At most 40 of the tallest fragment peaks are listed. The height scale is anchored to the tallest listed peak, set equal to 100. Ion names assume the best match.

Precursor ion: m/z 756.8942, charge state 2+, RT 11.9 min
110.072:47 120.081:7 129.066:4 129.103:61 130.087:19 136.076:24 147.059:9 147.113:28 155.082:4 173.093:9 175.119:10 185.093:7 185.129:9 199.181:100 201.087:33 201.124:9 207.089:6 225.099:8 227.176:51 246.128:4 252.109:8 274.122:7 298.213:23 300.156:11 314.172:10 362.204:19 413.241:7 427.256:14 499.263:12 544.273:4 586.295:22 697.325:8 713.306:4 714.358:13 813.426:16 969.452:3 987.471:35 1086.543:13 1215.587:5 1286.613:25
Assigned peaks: y(1) +K 147.113; y(3) +SQ 362.204; y(4) +H 499.263; y(5) +S 586.295; y(6) +Q 714.358; y(7) +V 813.426; y(8) +C[Propionamide] 987.471; y(9) +V 1086.543; y(10) +E 1215.587; y(11) +A 1286.613; b(2) +LI 227.176; b(3) +A 298.213; b(4) +E 427.256; y(1)-H2O 129.103; y(1)-NH3 130.087; y(6)-NH3 697.325; y(8)-H2O 969.452; a(2) 199.181; internal AE-CO 173.093; internal IA 185.129; internal AE 201.087; internal SH-H2O 207.089; internal SH 225.099; internal VC[Propionamide]-CO 246.128; internal VC[Propionamide] 274.122; internal AEV 300.156; internal IAE 314.172; internal IAEV 413.241; immonium H 110.072
Top candidate: LIAEVC[Propionamide]VQSHSQK [fairly high]
PTMs: propionamide on C6
Theoretical neutral mass: 1511.7766 Da
Precursor error: -1.8 ppm
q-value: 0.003
Source protein: 40S ribosomal protein S25 (PF3D7_1421200, Q8ILN8)
Residues: 87-99
Precursor neutral mass: 1511.774 Da

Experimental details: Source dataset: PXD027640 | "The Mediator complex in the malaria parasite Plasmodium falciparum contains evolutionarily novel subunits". Derived from Plasmodium falciparum 3D7. The study asks whether Plasmodium falciparum has a Mediator complex. It identifies interaction partners of the conserved Mediator subunit PfMed31 by co-immunoprecipitation of HA-tagged PfMed31 from parasites, followed by mass spectrometry. Only one pull-down run is deposited. Recorded for this sample: strain: 3D7; genotype: PfMed31 HA-tagged; treatment: bait: PfMed31-HA. The protease used was trypsin. The peptides were measured on Q Exactive.